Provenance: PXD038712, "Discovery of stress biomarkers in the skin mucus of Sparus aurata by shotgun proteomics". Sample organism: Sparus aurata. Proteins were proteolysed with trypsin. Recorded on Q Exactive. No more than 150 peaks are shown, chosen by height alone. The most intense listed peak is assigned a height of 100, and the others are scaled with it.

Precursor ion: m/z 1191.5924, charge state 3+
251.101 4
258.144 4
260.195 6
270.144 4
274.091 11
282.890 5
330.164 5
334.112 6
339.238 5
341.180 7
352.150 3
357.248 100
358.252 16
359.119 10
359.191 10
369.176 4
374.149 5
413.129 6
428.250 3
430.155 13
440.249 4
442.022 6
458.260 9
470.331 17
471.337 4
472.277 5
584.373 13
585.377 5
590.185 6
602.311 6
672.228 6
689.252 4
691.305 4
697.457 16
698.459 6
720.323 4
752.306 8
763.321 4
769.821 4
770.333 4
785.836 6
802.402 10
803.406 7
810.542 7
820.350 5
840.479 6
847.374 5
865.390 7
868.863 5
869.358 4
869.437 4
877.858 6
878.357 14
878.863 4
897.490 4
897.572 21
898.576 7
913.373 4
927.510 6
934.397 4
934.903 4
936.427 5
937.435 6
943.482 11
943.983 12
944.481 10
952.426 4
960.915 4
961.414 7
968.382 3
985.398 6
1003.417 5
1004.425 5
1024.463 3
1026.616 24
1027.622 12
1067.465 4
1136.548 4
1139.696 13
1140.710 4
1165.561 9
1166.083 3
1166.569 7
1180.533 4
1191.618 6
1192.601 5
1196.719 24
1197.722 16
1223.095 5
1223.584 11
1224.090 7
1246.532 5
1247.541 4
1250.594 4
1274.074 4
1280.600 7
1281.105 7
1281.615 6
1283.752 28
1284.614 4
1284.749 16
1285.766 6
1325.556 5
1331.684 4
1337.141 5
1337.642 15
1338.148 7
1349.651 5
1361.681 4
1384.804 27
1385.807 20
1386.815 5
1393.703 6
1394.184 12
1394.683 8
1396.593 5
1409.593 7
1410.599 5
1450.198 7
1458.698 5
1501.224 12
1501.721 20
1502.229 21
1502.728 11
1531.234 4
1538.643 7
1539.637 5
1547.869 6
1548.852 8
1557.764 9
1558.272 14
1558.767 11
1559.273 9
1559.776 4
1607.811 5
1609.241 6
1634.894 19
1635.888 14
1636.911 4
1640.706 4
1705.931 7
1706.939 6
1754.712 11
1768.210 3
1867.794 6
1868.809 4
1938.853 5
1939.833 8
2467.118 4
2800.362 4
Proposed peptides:
#1 DNEAC[Carbamidomethyl]VNSIKDYETDLASYTSGLESLLNIPIK - 90%
PTMs: carbamidomethylation on C5
Calculated monoisotopic mass: 3571.7240 Da
Explained intensity: 52%
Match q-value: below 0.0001
Residues the ladder does not order: D1-E3, N7-I9, K10-D11, I31-K32
Identified fragments: y2 (260.20); y3 (357.25); y4 (470.33); y5 (584.37); y6 (697.46); y7 (810.54); y8 (897.57); y9 (1026.62); y10 (1139.70); y11 (1196.72); y12 (1283.75); y13 (1384.80); y14 (1547.87); y15 (1634.89); y16 (1705.93); y29++ (1607.81); b3 (359.12); b4 (430.16); b5 (590.19); b6 (689.25); b9 (1003.42); b11 (1246.53); b12 (1409.59); b13 (1538.64); b13++ (769.82); b14++ (820.35); b15 (1754.71); b15++ (877.86); b16 (1867.79); b16++ (934.40); y3-H2O (339.24); b4-NH3 (413.13); b6-NH3 (672.23); b9-H2O (985.40); b17-H2O++ (960.92); b17-NH3++ (961.41); b18-H2O++ (1004.43); int SY (251.10); int SGL (258.14); int TDL (330.16); int SYT (352.15); int TSGL (359.19); int C[Carbamidomethyl]VN (374.15); int SLLN (428.25); y3 M+1 (358.25); y4 M+1 (471.34); y5 M+1 (585.38); y6 M+1 (698.46); y8 M+1 (898.58); b16++ M+1 (934.90); y9 M+1 (1027.62); y11 M+1 (1197.72); b11 M+1 (1247.54); y12 M+1 (1284.75); y13 M+1 (1385.81); y13 M+2 (1386.82); b12 M+1 (1410.60); b13 M+1 (1539.64); y15 M+1 (1635.89); y16 M+1 (1706.94); b16 M+1 (1868.81)